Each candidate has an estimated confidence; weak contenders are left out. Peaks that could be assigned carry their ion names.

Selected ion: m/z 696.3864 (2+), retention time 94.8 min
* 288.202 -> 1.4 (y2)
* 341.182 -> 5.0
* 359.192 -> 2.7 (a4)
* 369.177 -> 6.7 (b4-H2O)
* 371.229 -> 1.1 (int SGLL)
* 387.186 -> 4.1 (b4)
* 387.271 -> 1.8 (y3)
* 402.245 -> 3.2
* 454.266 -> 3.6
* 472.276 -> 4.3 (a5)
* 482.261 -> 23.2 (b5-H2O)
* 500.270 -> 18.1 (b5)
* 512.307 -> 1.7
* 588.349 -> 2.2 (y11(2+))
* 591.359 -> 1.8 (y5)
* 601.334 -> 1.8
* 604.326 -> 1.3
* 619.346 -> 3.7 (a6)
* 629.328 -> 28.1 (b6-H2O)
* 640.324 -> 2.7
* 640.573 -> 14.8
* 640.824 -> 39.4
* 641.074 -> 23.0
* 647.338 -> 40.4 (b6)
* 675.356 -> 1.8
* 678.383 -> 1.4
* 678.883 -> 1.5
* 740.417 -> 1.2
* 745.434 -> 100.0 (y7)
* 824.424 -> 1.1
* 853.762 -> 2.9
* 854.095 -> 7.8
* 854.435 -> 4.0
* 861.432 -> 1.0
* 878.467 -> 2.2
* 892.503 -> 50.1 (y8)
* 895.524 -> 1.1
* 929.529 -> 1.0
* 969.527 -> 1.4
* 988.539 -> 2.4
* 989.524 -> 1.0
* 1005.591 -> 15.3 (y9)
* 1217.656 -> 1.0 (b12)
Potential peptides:
1) Q[+0.9840]SGLLFPGGFVLR (confidence 98%)
Modified residues: deamidation on Q1; Molecular formula: C66H102N16O17; Precursor error: -1.9 ppm; Explained intensity: 70%; Backbone bonds with an ion: 8 of 12; Residues the ladder does not order: Q1-S2, G3-L4, P7-G8, G9-F10

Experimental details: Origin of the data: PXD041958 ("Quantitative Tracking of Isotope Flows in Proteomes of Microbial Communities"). Experimental condition: organism: acid mine drainage microbial community; material: biofilm; time: time point 0; setting: laboratory bioreactor, 40 °C, aerobic. The digestion used trypsin. Spectra were recorded on LTQ Orbitrap Velos using CID fragmentation.